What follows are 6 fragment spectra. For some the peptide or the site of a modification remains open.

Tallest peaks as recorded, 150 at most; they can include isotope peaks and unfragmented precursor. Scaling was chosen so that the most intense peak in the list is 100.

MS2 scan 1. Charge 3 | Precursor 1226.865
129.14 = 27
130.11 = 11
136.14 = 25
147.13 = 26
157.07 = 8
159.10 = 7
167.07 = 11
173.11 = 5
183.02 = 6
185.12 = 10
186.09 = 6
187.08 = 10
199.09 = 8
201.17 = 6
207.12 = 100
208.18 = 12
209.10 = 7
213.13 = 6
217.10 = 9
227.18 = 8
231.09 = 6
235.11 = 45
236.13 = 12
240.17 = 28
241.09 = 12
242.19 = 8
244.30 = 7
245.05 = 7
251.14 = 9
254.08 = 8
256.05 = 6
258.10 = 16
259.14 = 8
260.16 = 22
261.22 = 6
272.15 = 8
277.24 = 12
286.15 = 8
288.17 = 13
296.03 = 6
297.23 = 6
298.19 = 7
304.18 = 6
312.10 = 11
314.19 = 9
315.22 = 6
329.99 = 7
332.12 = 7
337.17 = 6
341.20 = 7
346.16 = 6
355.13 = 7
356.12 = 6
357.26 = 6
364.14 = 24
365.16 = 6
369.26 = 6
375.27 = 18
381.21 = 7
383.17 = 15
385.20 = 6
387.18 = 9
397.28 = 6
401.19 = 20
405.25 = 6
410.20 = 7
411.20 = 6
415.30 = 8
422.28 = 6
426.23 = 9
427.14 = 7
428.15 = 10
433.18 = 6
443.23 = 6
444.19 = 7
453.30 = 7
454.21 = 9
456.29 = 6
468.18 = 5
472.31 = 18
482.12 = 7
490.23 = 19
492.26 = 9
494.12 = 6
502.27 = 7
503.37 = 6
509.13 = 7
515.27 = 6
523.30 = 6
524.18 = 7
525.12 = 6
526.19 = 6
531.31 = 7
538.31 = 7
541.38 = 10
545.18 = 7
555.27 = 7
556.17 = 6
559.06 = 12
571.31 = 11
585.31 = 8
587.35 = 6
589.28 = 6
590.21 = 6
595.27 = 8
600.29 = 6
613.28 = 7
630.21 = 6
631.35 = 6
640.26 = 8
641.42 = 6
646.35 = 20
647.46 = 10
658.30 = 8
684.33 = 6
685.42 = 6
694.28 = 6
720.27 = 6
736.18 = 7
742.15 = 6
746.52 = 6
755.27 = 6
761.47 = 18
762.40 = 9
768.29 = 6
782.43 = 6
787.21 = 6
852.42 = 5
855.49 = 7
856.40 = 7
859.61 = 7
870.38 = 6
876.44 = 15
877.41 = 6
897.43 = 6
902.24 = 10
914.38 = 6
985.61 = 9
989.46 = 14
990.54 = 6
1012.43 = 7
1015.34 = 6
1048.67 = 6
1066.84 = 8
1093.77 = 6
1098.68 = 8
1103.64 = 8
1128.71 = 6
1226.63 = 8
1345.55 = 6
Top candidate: unidentified

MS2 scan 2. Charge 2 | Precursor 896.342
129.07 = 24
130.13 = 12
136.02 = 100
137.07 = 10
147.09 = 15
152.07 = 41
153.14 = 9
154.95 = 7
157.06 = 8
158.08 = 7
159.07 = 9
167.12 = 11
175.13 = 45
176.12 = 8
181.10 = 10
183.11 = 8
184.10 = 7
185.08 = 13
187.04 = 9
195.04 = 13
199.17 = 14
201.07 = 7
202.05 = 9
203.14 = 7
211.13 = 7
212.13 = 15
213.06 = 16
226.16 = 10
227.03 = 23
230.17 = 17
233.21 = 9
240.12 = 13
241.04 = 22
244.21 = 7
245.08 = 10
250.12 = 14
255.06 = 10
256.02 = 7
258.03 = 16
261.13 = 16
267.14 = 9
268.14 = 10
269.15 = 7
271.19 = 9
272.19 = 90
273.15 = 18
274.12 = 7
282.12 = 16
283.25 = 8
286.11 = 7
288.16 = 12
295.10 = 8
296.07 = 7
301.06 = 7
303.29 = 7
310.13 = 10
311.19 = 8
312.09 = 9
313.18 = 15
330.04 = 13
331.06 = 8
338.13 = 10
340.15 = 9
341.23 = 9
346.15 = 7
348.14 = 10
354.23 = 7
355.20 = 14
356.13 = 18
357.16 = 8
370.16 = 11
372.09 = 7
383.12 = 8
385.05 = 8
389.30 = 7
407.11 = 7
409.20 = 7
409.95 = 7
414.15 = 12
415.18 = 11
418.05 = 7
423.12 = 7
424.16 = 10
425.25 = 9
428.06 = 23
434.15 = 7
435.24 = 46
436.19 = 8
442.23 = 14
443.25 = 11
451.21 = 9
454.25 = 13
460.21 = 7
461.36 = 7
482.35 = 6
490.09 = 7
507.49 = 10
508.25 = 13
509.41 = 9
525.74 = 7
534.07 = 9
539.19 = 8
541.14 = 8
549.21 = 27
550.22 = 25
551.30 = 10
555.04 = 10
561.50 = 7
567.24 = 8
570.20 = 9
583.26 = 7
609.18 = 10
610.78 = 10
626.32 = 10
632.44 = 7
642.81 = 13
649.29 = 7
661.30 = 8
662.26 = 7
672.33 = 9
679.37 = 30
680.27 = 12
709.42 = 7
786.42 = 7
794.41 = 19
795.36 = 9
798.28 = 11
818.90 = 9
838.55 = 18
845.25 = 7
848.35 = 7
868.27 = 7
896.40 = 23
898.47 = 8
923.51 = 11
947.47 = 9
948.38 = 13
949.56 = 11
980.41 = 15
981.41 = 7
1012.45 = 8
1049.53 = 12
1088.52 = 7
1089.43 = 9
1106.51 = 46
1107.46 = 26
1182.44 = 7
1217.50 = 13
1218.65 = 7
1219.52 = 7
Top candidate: QEDSQGS[+79.9663]GEDEDFIR (90%); QEDS[+79.9663]QGSGEDEDFIR (10%)
Modified residues: phosphorylation on S7 | From protein: Protein piccolo (Pclo, Q9QYX7) | Protein positions: 1478-1492 | Residues whose order the peaks leave open: Q1-E2, D3-S4, Q5-S7, E11-D12
Peak assignments under the best match: 1106.51 (y10-H3PO4); 435.24 (y3); 175.13 (y1); 679.37 (y5); 1107.46 (y10-H3PO4+i); 241.04 (b2-NH3); 794.41 (y6); 356.13 (b3-NH3); 230.17 (a2); 258.03 (b2); 980.41 (y8); 442.23 (b4-H2O); 355.20 (b3-H2O); 240.12 (b2-H2O); 288.16 (y2); 1049.53 (y9-H3PO4); 680.27 (y5+i); 923.51 (y7); 795.36 (y6+i); 271.19 (y2-NH3); 570.20 (b5-H2O); 157.06 (y1-H2O); 436.19 (y3+i); 460.21 (b4)

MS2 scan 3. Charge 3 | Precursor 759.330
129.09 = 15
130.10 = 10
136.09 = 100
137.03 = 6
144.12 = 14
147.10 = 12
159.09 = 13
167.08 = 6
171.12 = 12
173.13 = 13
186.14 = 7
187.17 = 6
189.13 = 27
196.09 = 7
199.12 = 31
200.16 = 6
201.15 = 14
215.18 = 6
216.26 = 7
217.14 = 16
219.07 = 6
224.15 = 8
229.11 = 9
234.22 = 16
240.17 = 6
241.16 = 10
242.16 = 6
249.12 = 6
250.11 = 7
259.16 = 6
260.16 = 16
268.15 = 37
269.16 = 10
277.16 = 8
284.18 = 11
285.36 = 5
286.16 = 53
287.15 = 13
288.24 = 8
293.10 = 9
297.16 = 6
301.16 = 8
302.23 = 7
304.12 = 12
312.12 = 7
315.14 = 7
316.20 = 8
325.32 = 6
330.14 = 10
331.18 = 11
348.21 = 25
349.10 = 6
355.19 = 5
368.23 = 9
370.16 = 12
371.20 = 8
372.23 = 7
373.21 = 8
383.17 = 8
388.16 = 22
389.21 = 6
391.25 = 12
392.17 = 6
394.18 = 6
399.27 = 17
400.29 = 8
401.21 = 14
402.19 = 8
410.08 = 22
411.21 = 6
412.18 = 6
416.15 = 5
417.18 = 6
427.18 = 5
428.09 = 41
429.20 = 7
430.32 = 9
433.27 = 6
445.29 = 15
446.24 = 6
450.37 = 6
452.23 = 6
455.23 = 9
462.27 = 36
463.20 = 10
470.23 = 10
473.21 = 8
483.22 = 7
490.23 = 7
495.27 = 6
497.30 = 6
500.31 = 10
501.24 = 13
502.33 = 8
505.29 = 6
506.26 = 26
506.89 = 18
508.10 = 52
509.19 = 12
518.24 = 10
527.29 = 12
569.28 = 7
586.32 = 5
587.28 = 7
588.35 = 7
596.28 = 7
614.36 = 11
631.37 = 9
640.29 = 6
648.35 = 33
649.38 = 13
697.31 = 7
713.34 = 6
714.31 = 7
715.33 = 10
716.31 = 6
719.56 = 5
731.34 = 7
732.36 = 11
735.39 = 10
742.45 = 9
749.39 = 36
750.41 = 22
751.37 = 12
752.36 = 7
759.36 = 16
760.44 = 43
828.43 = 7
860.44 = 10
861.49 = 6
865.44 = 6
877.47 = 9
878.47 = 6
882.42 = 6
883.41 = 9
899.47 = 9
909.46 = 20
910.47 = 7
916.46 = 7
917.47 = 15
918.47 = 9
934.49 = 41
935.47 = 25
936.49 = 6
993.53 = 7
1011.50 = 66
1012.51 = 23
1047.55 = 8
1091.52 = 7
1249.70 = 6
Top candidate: DTSLTSGS[+79.9663]PTSDLGQTWNNSK (50%); DTSLTS[+79.9663]GSPTSDLGQTWNNSK (25%); DTSLTSGSPTS[+79.9663]DLGQTWNNSK (10%); DTSLTSGSPT[+79.9663]SDLGQTWNNSK (10%)
From protein: Protein prune homolog 2 (Prune2, Q52KR3) | Protein positions: 871-891
Peak assignments under the best match: 286.16 (b3-H2O); 934.49 (y8); 749.39 (y6); 462.27 (y4); 648.35 (y5); 199.12 (b2-H2O); 189.13 (a2); 348.21 (y3); 935.47 (y8+i); 750.41 (y6+i); 399.27 (b4-H2O); 234.22 (y2); 217.14 (b2); 129.09 (y1-H2O); 917.47 (y8-NH3); 159.09 (imm(W)); 649.38 (y5+i); 304.12 (b3); 147.10 (y1); 732.36 (y6-NH3); 331.18 (y3-NH3); 715.33 (b15-H3PO4(2+) or y13-H2O(2+)); 463.20 (y4+i); 518.24 (b5); 500.31 (b5-H2O); 860.44 (y7-NH3); 918.47 (y8-NH3+i); 877.47 (y7); 1047.55 (y9); 828.43 (b9-H3PO4); 587.28 (b6-H2O); 1249.70 (y11); 417.18 (b4); 861.49 (y7-NH3+i)

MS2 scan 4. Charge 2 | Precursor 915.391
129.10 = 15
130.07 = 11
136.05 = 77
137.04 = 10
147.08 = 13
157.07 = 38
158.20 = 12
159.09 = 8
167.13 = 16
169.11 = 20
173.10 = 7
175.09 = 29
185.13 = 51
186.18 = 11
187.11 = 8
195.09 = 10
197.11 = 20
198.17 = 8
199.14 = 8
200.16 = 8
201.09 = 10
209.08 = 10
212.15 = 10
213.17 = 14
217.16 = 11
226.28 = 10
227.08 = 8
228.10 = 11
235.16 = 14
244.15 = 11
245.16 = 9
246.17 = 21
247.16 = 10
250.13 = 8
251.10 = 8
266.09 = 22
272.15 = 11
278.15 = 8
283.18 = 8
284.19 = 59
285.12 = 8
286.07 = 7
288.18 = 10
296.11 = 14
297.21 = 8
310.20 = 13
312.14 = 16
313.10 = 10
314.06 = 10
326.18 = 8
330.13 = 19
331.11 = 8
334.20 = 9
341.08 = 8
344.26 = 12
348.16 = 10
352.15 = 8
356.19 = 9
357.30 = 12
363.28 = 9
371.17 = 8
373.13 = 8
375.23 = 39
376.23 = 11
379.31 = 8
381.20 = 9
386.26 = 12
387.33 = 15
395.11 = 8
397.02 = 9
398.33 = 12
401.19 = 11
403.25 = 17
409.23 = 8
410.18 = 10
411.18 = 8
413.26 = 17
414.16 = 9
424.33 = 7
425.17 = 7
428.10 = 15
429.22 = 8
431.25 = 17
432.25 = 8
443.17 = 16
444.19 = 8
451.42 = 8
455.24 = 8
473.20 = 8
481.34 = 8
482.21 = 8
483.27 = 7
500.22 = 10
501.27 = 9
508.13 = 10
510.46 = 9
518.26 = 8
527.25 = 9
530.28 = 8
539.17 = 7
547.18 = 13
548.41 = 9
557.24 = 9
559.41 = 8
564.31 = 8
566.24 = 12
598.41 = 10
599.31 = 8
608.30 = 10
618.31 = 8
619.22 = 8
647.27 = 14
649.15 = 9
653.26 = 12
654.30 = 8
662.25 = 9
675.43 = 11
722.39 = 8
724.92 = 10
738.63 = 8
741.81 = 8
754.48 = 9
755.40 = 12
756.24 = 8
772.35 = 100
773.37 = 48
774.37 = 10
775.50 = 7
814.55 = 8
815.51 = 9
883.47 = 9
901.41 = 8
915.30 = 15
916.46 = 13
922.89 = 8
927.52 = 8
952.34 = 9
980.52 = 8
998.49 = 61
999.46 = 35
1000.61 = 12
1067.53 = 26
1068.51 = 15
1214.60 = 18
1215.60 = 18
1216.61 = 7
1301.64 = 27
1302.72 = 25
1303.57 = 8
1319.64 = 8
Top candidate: SPVFSFS[+79.9663]PEPGAGDEAR (95%)
Modified residues: phosphorylation on S7 | From protein: Serine/threonine-protein kinase BRSK1 (Brsk1, Q5RJI5) | Protein positions: 450-466 | Residues whose order the peaks leave open: S1-P2, F6-S7, G13-D14
Peak assignments: 772.35 (y8); 998.49 (y10); 284.19 (b3); 185.13 (b2); 773.37 (y8+i); 375.23 (y3); 157.07 (a2); 999.46 (y10+i); 175.09 (y1); 1301.64 (y13-H3PO4); 1067.53 (y11-H3PO4); 1302.72 (y13-H3PO4+i); 266.09 (b3-H2O); 246.17 (y2); 1214.60 (y12-H3PO4); 413.26 (b4-H2O); 403.25 (a4); 431.25 (b4); 167.13 (b2-H2O); 1068.51 (y11-H3PO4+i); 647.27 (b6-H2O); 547.18 (y5); 755.40 (y8-NH3); 675.43 (y7); 376.23 (y3+i); 500.22 (b5-H2O or y10(2+)); 618.31 (y6); 901.41 (y9); 530.28 (y5-NH3); 473.20 (y4-NH3); 518.26 (b5); 980.52 (y10-H2O); 451.42 (y9(2+))

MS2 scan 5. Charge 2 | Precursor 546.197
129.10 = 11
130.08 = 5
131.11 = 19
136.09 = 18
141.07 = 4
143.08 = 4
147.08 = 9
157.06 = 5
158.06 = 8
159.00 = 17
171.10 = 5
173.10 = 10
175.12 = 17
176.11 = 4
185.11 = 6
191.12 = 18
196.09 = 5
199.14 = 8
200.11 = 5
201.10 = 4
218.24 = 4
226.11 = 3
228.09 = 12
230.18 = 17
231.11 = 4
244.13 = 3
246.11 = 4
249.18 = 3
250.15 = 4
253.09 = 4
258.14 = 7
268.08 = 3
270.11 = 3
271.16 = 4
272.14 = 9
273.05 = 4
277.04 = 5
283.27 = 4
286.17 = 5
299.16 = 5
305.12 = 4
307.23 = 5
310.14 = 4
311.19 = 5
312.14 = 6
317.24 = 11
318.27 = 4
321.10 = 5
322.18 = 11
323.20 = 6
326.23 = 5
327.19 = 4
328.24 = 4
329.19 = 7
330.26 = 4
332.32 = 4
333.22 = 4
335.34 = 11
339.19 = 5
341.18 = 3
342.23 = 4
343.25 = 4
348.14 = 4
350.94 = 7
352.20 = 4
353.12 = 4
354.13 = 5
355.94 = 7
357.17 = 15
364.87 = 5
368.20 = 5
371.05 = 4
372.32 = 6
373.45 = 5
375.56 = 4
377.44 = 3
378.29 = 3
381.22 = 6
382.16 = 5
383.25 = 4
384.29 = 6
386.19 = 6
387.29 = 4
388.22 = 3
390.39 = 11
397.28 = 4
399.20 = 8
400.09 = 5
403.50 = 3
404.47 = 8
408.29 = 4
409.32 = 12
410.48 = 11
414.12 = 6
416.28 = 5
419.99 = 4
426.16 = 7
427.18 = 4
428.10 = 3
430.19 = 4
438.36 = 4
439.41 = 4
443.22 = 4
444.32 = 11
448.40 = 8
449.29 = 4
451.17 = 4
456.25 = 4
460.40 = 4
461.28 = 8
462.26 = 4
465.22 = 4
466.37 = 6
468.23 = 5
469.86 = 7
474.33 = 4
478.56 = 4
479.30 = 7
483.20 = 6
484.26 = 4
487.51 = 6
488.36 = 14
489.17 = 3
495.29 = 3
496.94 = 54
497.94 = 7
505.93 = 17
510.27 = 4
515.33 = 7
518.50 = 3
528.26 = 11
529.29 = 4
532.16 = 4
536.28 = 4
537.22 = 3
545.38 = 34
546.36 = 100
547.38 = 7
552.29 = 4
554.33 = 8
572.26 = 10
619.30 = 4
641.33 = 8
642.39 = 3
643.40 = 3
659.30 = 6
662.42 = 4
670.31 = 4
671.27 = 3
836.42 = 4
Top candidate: SASES[+79.9663]AGSSGTA (85%); SAS[+79.9663]ESAGSSGTA (5%)
Modified residues: phosphorylation on S5 | From protein: Receptor expression-enhancing protein 1 (Reep1, Q8BGH4) | Protein positions: 190-201 | Residues whose order the peaks leave open: S1-A2, E4-A6, S9-G10, T11-A12
Peak assignments under the best match: 496.94 (precursor-H3PO4(2+)); 131.11 (a2); 191.12 (y2); 159.00 (b2); 357.17 (b4-H2O); 228.09 (b3-H2O); 444.32 (b5-H3PO4); 335.34 (y4); 572.26 (b7-H3PO4); 479.30 (y6); 659.30 (b8-H3PO4); 670.31 (b7); 141.07 (b2-H2O); 246.11 (b3); 619.30 (y8-H3PO4)

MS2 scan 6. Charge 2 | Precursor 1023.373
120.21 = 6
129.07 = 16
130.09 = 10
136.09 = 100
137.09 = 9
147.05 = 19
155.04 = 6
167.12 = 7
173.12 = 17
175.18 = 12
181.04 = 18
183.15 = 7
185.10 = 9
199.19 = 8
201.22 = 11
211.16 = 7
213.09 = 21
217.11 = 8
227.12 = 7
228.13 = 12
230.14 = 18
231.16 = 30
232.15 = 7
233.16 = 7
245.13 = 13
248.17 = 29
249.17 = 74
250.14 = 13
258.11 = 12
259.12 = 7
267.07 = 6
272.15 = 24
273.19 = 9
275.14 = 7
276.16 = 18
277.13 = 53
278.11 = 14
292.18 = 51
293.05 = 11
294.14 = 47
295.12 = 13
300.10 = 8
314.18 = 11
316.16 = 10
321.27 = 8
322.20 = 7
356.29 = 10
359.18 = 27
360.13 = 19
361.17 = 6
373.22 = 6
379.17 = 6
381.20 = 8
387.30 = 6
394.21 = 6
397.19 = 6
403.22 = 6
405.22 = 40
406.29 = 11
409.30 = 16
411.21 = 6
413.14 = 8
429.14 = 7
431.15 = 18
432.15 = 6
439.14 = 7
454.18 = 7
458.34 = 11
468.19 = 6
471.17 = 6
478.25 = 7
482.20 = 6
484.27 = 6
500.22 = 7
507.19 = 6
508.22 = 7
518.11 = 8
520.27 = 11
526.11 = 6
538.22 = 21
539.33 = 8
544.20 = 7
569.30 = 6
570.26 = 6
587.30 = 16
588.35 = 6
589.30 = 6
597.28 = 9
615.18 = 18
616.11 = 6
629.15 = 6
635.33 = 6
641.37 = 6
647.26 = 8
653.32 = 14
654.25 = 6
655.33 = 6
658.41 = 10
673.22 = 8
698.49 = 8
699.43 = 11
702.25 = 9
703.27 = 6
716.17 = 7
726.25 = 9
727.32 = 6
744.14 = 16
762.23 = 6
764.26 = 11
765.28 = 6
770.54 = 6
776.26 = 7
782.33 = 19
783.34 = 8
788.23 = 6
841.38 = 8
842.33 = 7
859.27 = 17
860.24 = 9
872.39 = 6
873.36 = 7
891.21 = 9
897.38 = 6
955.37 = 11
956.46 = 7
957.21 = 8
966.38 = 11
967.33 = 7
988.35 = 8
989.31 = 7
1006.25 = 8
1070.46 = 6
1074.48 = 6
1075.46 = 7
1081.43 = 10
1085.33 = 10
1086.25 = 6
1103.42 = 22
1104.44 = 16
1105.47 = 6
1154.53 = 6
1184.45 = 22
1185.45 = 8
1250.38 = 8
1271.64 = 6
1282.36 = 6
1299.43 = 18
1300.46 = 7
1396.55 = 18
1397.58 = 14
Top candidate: IYQFPDCDS[+79.9663]DEDEDFK (99%)
Modified residues: phosphorylation on S9 | From protein: Septin-4 (Septin4, P28661) | Protein positions: 317-332 | Residues whose order the peaks leave open: I1-Y2, F4-D6, C7-S9
Peak assignments: 136.09 (imm(Y)); 249.17 (a2); 277.13 (b2); 294.14 (y2); 405.22 (b3); 1184.45 (y10-H3PO4); 538.22 (y4); 147.05 (y1); 782.33 (y6); 1299.43 (y11-H3PO4); 1396.55 (y12-H3PO4); 276.16 (y2-H2O); 129.07 (y1-H2O); 409.30 (y3); 653.32 (y5); 1397.58 (y12-H3PO4+i); 406.29 (b3+i); 764.26 (b6 or y6-H2O); 966.38 (y8-H3PO4); 1081.43 (y9-H3PO4); 1185.45 (y10-H3PO4+i); 783.34 (y6+i); 539.33 (y4+i); 1300.46 (y11-H3PO4+i); 967.33 (y8-H3PO4+i); 635.33 (y5-H2O); 897.38 (y7); 654.25 (y5+i); 1282.36 (y10)

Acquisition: Sample from Mus musculus. Measured on Orbitrap Fusion Lumos. The fragment scans are low resolution (about ±0.5 m/z).